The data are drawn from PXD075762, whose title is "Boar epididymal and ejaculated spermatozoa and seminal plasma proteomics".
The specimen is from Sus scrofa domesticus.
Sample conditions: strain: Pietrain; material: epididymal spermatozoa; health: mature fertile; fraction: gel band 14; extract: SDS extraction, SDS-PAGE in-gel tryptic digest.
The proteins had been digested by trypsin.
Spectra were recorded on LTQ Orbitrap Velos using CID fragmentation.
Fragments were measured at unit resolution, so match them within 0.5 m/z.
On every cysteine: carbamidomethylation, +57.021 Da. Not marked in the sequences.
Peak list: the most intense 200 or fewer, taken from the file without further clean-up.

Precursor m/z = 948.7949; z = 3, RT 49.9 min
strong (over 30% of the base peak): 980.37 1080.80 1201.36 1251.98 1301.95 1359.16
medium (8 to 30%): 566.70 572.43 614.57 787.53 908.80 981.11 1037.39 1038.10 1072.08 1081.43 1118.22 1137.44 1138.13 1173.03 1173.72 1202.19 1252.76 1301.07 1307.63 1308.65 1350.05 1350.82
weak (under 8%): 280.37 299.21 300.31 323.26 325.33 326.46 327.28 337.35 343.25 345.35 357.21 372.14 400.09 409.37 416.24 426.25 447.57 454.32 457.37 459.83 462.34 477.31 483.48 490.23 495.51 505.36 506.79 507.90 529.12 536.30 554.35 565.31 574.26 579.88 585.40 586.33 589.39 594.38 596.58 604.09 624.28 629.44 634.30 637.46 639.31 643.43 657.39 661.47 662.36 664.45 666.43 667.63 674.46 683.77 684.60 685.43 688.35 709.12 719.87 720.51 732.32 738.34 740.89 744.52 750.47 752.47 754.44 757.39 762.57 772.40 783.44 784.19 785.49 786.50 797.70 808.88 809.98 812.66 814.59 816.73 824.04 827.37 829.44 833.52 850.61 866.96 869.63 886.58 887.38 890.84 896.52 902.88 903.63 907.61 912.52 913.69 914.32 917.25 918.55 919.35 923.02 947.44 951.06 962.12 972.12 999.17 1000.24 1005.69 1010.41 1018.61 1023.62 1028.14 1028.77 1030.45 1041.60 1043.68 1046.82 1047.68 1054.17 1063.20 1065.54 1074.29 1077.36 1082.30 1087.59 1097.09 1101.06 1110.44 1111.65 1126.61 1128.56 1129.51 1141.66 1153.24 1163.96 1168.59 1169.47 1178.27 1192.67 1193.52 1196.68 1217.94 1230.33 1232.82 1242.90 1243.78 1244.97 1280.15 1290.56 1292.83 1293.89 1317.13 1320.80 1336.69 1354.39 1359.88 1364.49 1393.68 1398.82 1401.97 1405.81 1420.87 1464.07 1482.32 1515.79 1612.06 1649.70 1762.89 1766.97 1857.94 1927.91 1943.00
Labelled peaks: 565.31 y4; 572.43 b6; 685.43 b7; 772.40 b8; 886.58 b9; 918.55 y7; 980.37 y16++; 1037.39 y17++; 1080.80 y18++; 1137.44 y19++; 1173.03 y20++; 1201.36 y21++; 1251.98 y22++; 1301.07 y23++; 1350.05 y24-H2O++ or y24-NH3++
Top hit: KDVTGALSNPSFFNYGVESHEAYRR, 0.99
PTMs: none | Calculated monoisotopic mass: 2843.3627 Da | Precursor mass error: +0.1 ppm | Order not fixed by the main ion series: K1-D2, P10-E18, S19-E21, A22-R25